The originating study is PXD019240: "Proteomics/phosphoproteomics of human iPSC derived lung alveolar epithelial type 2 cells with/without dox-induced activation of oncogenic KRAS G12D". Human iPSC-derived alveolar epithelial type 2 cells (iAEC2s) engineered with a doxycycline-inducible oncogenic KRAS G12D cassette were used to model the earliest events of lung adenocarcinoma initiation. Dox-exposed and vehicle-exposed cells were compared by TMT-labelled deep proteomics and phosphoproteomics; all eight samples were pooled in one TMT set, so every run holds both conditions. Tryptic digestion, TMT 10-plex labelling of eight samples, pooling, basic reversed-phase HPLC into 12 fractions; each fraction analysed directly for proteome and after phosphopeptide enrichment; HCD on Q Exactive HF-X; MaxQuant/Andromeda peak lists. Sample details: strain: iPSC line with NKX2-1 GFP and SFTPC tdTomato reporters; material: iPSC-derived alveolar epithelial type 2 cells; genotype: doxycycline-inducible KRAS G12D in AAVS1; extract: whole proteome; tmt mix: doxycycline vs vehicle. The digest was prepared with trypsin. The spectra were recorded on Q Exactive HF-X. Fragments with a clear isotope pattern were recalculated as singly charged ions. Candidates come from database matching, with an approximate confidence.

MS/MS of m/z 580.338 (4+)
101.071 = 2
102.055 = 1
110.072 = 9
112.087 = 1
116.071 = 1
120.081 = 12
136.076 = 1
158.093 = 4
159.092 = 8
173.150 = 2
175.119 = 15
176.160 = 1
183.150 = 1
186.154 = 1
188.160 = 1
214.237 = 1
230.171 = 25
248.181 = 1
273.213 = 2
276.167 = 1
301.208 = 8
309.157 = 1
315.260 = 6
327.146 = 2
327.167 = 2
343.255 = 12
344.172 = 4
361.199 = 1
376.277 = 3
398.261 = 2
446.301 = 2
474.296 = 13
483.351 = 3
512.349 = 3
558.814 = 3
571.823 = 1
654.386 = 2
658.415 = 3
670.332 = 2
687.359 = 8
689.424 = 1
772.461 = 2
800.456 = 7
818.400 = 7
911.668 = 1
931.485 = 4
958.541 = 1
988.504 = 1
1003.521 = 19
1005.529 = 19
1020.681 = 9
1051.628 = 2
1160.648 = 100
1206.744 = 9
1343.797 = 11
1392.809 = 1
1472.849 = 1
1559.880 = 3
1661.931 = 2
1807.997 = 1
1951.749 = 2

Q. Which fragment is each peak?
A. imm E = 102.055; imm H = 110.072; imm R-NH3 = 112.087; imm F = 120.081; imm Y = 136.076; y1-NH3 = 158.093; y1 = 175.119; tag ion = 230.171; a1 = 273.213; b1 = 301.208; b2 = 398.261; a3 = 483.351; b4 = 658.415; y6 = 1020.681; y8 = 1206.744; y9 = 1343.797; y10 = 1472.849; y11 = 1559.880; y13 = 1807.997

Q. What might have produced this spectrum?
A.
1) (+229.16)-APIFTSEHGEK(+229.16)LYLVR (prob. 99%)

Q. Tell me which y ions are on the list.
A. y1, y6, y8, y9, y10, y11 and y13.

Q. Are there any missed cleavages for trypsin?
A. The peptide has 1, after K11.

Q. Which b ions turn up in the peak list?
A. b1, b2 and b4.